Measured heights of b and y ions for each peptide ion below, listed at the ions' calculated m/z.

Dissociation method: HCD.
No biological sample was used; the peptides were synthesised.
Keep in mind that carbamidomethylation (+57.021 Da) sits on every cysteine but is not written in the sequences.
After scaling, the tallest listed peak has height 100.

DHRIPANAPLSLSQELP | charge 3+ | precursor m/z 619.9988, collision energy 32
116.071 (100%) y1
229.155 (15%) y2
253.093 (7%) b2
261.643 (1%) b4++
345.688 (1%) b6++
402.709 (8%) b7++
409.194 (7%) b3
438.228 (23%) b8++
486.754 (14%) b9++
522.278 (18%) b4
543.296 (29%) b10++
586.812 (45%) b11++
619.331 (1%) b5
643.354 (14%) b12++
686.372 (5%) y6
686.870 (16%) b13++
690.368 (4%) b6
750.900 (11%) b14++
804.411 (7%) b7
815.421 (30%) b15++
871.963 (4%) b16++
871.981 (4%) y16++
875.448 (24%) b8
1085.585 (5%) b10
1172.617 (3%) b11
1285.701 (3%) b12
1372.733 (1%) b13

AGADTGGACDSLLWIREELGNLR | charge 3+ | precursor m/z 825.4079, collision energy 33
129.066 (16%) b2
175.119 (9%) y1
200.103 (14%) b3
288.203 (2%) y2
315.130 (16%) b4
416.178 (8%) b5
473.199 (3%) b6
493.773 (4%) y8++
530.221 (2%) b7
550.315 (6%) y9++
572.352 (7%) y5
601.258 (3%) b8
643.354 (13%) y10++
699.896 (10%) y11++
701.394 (3%) y6
756.438 (5%) y12++
799.954 (41%) y13++
830.437 (3%) y7
857.468 (16%) y14++
937.483 (47%) y15++
973.002 (25%) y16++
1001.512 (52%) y17++
1030.023 (100%) y18++
1080.547 (40%) y19++
1138.060 (17%) y20++
1173.579 (2%) y21++

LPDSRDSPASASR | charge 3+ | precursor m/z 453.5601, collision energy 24
175.119 (1%) y1
210.614 (1%) y4++
211.144 (3%) b2
262.151 (1%) y2
294.659 (3%) y6++
326.171 (1%) b3
333.188 (1%) y3
338.175 (1%) y7++
342.669 (1%) b6++
386.185 (2%) b7++
420.220 (8%) y4
434.712 (1%) b8++
470.230 (1%) b9++
473.739 (1%) y9++
491.257 (3%) y5
517.255 (19%) y10++
574.768 (35%) y11++
588.310 (2%) y6
592.781 (1%) b12++
623.295 (100%) y12++
675.342 (1%) y7
771.363 (2%) b7
790.369 (1%) y8
939.453 (1%) b9

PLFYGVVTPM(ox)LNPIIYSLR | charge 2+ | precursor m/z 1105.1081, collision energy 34
175.119 (27%) y1
211.144 (100%) b2
358.213 (70%) b3
375.235 (12%) y3
521.276 (21%) b4
538.298 (22%) y4
578.297 (45%) b5
651.382 (9%) y5
677.366 (44%) b6
776.434 (17%) b7
861.519 (28%) y7
877.482 (9%) b8
975.562 (13%) y8
1088.646 (9%) y9
1332.734 (40%) y11
1433.782 (29%) y12
1532.850 (19%) y13

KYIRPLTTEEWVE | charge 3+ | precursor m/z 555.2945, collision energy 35
148.060 (100%) y1
247.129 (17%) y2
487.295 (3%) b8++
551.816 (16%) b9++
561.351 (3%) b4
616.338 (43%) b10++
686.859 (5%) y11++
709.377 (20%) b11++
758.912 (4%) b12++
771.488 (5%) b6
1102.625 (7%) b9
1231.668 (30%) b10

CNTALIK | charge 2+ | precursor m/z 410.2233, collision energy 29
147.113 (100%) y1
260.197 (52%) y2
275.081 (21%) b2
373.281 (27%) y3
376.129 (12%) b3
444.318 (18%) y4
447.166 (15%) b4
545.366 (47%) y5
560.250 (10%) b5
659.409 (27%) y6

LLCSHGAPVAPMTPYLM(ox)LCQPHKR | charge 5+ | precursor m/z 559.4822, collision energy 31
175.119 (38%) y1
227.175 (20%) b2
269.166 (9%) y4++
303.214 (9%) y2
370.181 (8%) b7++
418.708 (18%) b8++
440.273 (5%) y3
468.242 (27%) b9++
469.753 (10%) y7++
486.916 (64%) y11+++
503.761 (49%) b10++
520.599 (9%) y12+++
537.326 (40%) y4
543.271 (28%) y8++
552.287 (28%) b11++
596.630 (4%) y14+++
599.813 (40%) y9++
617.807 (6%) b12++
620.309 (5%) y15+++
653.332 (6%) y16+++
665.384 (17%) y5
668.318 (5%) b6
668.331 (5%) b13++
681.344 (31%) y10++
716.857 (4%) b14++
729.871 (100%) y11++
739.356 (43%) b7
798.389 (4%) b15++
825.415 (22%) y6
836.408 (8%) b8
894.441 (18%) y14++
935.477 (21%) b9
938.499 (19%) y7
1006.514 (56%) b10
1085.534 (6%) y8

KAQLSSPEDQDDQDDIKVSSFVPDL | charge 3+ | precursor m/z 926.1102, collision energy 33
132.102 (3%) y1
200.139 (1%) b2
247.129 (12%) y2
328.198 (4%) b3
344.182 (100%) y3
441.282 (7%) b4
443.250 (3%) y4
528.314 (5%) b5
615.346 (9%) b6
836.850 (3%) b15++
841.441 (4%) b8
956.468 (4%) b9
1006.974 (2%) b18++
1084.527 (2%) b10
1199.554 (2%) b11
1314.581 (3%) b12

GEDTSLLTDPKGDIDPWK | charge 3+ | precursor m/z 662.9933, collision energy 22
147.113 (2%) y1
187.071 (52%) b2
302.098 (17%) b3
403.146 (14%) b4
430.245 (17%) y3
479.753 (1%) y8++
490.178 (5%) b5
528.280 (42%) y9++
545.272 (1%) y4
579.288 (1%) b11++
585.793 (9%) y10++
603.262 (5%) b6
636.317 (22%) y11++
658.356 (3%) y5
692.859 (34%) y12++
716.346 (4%) b7
749.401 (26%) y13++
779.368 (1%) b15++
792.917 (43%) y14++
817.394 (2%) b8
830.404 (2%) y7
843.441 (33%) y15++
900.954 (100%) y16++
932.421 (3%) b9
1055.552 (3%) y9

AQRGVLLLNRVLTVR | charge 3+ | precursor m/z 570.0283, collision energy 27
175.119 (100%) y1
200.103 (15%) b2
207.116 (3%) b4++
274.187 (3%) y2
313.193 (3%) b6++
356.204 (14%) b3
369.735 (7%) b7++
372.248 (3%) y6++
375.235 (11%) y3
429.269 (3%) y7++
485.811 (7%) y8++
488.319 (17%) y4
561.349 (40%) b10++
587.388 (33%) y5
598.896 (12%) y10++
610.883 (6%) b11++
625.378 (18%) b6
648.430 (5%) y11++
667.425 (17%) b12++
676.940 (55%) y12++
717.949 (26%) b13++
738.462 (19%) b7
767.483 (82%) b14++

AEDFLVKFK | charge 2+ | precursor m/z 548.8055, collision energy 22
147.113 (18%) y1
201.087 (90%) b2
294.181 (31%) y2
316.114 (61%) b3
391.252 (7%) y6++
422.276 (40%) y3
448.766 (100%) y7++
463.182 (19%) b4
513.287 (41%) y8++
521.345 (52%) y4
576.266 (28%) b5
634.429 (46%) y5
675.335 (19%) b6
781.497 (39%) y6
803.430 (4%) b7
896.524 (92%) y7
950.498 (15%) b8
1025.567 (3%) y8

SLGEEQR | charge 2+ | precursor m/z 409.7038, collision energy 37
175.119 (30%) y1
201.123 (10%) b2
258.145 (2%) b3
303.178 (36%) y2
432.220 (17%) y3
561.263 (6%) y4
618.284 (100%) y5
731.368 (2%) y6

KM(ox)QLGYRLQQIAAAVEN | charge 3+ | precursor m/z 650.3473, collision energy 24
133.061 (55%) y1
262.103 (23%) y2
361.172 (6%) y3
432.209 (3%) y4
503.246 (2%) y5
567.808 (3%) b9++
574.283 (1%) y6
631.837 (4%) b10++
688.370 (8%) y12++
688.379 (8%) b11++
723.898 (16%) b12++
759.417 (35%) b13++
794.935 (100%) b14++
815.426 (4%) y8
844.469 (80%) b15++
908.991 (68%) b16++
1056.568 (3%) y10

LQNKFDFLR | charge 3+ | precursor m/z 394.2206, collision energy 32
175.119 (46%) y1
218.139 (1%) y3++
242.150 (9%) b2
288.203 (20%) y2
413.235 (13%) y6++
435.271 (76%) y3
470.256 (4%) y7++
534.285 (2%) y8++
550.298 (79%) y4
631.356 (1%) b5
697.367 (100%) y5
825.462 (21%) y6
939.505 (4%) y7